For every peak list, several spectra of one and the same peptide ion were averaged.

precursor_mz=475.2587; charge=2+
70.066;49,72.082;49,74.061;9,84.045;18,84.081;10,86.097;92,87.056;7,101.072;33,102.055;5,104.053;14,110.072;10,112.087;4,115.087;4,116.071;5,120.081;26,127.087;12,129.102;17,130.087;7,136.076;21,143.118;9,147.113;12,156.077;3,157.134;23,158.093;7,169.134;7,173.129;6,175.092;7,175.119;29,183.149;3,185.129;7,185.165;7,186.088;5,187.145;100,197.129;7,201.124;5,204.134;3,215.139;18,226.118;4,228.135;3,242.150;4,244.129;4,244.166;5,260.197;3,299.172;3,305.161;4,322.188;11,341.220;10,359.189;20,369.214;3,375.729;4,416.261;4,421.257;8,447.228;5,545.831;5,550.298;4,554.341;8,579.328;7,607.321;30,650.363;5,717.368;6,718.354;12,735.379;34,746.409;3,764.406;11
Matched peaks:
a2: 187.145
immonium L/I: 86.097
immonium V: 72.082
y6: 735.379
immonium Q: 101.072
y5: 607.321
y1: 175.119
immonium F: 120.081
y6-H2O++: 359.189
b2: 215.139
immonium E-H2O: 84.045
y6-NH3: 718.354
y2: 322.188
a1: 74.061
y3: 421.257
b2-H2O: 197.129
y1-NH3: 158.093
y6-H2O: 717.368
immonium E: 102.055
internal QG: 186.088
y2-NH3: 305.161
y4: 550.298
immonium R-NH3: 112.087
internal LQ: 242.150
internal LQG: 299.172
Ranked matches:
- TLQGEVFR 99%
Intensity explained: 62% | Residues the ladder does not order: T1-L2

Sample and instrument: Sample: Escherichia coli. Precursor fragmentation: HCD.